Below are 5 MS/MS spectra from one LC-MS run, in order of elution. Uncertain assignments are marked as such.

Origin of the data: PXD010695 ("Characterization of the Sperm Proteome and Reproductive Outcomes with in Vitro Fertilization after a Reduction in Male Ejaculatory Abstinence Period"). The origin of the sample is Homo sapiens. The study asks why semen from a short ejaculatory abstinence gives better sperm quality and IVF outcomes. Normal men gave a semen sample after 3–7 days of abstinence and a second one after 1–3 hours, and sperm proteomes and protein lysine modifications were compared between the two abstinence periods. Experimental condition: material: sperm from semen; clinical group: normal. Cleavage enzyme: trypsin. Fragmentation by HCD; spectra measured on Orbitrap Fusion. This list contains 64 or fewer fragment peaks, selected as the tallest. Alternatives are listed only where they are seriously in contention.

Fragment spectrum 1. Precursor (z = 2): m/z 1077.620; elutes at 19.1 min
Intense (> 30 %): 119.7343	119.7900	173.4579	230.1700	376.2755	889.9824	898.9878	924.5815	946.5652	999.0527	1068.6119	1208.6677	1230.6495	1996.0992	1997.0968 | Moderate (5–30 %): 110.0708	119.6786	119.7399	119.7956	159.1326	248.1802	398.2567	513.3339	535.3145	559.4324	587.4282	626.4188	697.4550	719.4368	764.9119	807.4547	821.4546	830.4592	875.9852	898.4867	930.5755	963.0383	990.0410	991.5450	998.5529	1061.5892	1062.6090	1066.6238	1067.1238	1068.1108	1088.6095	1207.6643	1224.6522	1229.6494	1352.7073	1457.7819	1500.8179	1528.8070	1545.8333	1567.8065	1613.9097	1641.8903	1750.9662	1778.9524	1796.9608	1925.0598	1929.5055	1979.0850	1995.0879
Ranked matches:
1. [+229.1629]-K[+229.1629]SQQYDLNALHK[+229.1629] + a sodium ion in place of a proton (+21.982 Da) (site open) | 0.90
Measured neutral mass: 2153.225 Da
Marked peaks:
110.07  imm(H)
230.17  cleaved tag
376.28  y1
513.33  y2
559.43  a1
587.43  b1
626.42  y3
697.46  y4
764.91  b9++
821.45  b10++
889.98  b11++
924.58  y6
930.58  b4
1061.59  y7
1068.61  precursor-H2O++
1224.65  y8
1230.65  b6
1352.71  y9
1457.78  b8
1500.82  a9
1528.81  b9
1567.81  y11
1613.91  a10
1641.89  b10
1750.97  a11
1778.95  b11

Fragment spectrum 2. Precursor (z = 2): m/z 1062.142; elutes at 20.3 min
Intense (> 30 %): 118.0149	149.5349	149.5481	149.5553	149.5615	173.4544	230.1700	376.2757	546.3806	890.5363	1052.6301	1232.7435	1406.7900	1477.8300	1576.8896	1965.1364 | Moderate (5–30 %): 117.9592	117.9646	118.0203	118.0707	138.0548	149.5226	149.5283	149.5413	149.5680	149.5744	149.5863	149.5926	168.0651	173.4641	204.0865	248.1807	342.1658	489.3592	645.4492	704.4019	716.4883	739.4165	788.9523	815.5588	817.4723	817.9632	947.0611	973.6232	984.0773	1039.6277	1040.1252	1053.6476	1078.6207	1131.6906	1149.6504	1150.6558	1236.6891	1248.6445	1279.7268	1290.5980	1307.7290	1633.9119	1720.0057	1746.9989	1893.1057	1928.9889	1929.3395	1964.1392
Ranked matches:
1. [+229.1629]-TSK[+229.1629]DTSASAVAVGLK[+229.1629] with an M+1 precursor | 0.99
PTMs: a TMT 6/10/11-plex tag on the N-terminus, a TMT 6/10/11-plex tag on K3 and a TMT 6/10/11-plex tag on K15; Calculated monoisotopic mass: 2121.2614 Da; Taxon: Homo sapiens; Measured neutral mass: 2122.269 Da (M+1 peak)
Marked peaks:
230.17  cleaved tag
376.28  y1
489.36  y2
546.38  y3
645.45  y4
716.49  y5
739.42  b11++
788.95  b12++
815.56  y6
890.54  b4
973.62  y8
1052.63  precursor-H2O++
1078.62  b6
1131.69  y10
1149.65  b7
1150.66  b7 iso1
1232.74  y11
1236.69  b8
1279.73  a9
1307.73  b9
1406.79  b10
1477.83  b11
1576.89  b12
1633.91  b13
1747.00  b14

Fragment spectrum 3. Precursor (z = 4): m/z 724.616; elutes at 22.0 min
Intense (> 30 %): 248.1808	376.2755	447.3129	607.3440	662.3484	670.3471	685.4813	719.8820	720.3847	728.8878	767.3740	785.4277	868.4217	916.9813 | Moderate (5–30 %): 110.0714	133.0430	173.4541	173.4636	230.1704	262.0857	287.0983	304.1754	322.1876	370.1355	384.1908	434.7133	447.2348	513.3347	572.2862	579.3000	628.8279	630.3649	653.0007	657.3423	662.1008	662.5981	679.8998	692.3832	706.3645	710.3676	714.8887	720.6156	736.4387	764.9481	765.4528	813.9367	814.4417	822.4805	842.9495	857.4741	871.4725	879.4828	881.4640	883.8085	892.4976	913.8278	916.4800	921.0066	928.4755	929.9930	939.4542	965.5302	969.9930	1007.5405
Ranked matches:
1. [+229.1629]-ATS[+79.9663]K[+229.1629]GC[+57.0215]ITVIGGGDTATC[+57.0215]C[+57.0215]AK[+229.1629] | 0.55
2. [+229.1629]-AT[+79.9663]SK[+229.1629]GC[+57.0215]ITVIGGGDTATC[+57.0215]C[+57.0215]AK[+229.1629] | 0.40
Same sequence; the site is what is uncertain.
Taxon: Homo sapiens; Measured neutral mass: 2894.435 Da
Marked peaks (first sequence):
133.04  imm(C(cam))
230.17  cleaved tag
262.09  internal TC[+57.0215]
287.10  internal GGGD
304.18  y3++
376.28  y1
384.19  y4++
434.71  y5++
447.31  y2
572.29  b6++
607.34  y3
628.83  b7++
630.36  b8-H3PO4++
670.35  b8-H2O++
679.90  b9-H3PO4++
719.88  b9-H2O++
720.38  b9-H2O++ iso1
728.89  b9++
736.44  b10-H3PO4++
764.95  b11-H3PO4++
765.45  b11-H3PO4++ iso1
767.37  y4
785.43  b10++
813.94  b11++
814.44  b11++ iso1
868.42  y5
879.48  b14-H3PO4++
928.48  b14++
939.45  y6
965.53  b5-H2O
969.99  b15-H2O++

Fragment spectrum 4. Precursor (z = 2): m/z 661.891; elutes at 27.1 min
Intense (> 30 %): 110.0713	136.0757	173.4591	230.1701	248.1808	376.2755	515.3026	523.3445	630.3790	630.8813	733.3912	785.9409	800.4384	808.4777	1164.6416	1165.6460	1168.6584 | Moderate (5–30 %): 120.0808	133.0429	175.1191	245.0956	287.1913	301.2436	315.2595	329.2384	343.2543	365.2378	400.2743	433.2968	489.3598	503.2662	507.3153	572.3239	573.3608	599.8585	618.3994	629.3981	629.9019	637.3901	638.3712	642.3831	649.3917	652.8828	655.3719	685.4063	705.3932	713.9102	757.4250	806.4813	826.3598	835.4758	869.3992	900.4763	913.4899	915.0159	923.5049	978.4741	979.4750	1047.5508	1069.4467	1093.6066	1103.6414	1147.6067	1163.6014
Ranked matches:
1. [+229.1629]-GIN[+0.9840]GIDFK[+229.1629] | 0.99
PTMs: a TMT 6/10/11-plex tag on the N-terminus, deamidation on N3 and a TMT 6/10/11-plex tag on K8; Calculated monoisotopic mass: 1321.7647 Da; Taxon: Homo sapiens; Measured neutral mass: 1321.767 Da
Marked peaks:
120.08  imm(F)
230.17  cleaved tag
287.19  b1
376.28  y1
400.27  b2
515.30  b3
523.34  y2
572.32  b4
638.37  y3
652.88  precursor-H2O++
685.41  b5
800.44  b6
808.48  y5
923.50  y6

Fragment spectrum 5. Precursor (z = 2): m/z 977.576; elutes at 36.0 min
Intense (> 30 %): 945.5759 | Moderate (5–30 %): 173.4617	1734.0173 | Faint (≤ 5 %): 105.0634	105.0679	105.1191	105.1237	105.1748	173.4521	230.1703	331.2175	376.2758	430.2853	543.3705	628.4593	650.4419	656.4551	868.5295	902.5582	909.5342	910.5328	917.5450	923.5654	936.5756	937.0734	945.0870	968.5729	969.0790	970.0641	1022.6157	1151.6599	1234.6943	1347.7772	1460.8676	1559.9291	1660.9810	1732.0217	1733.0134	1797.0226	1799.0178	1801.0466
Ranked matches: none found
Measured neutral mass: 1953.137 Da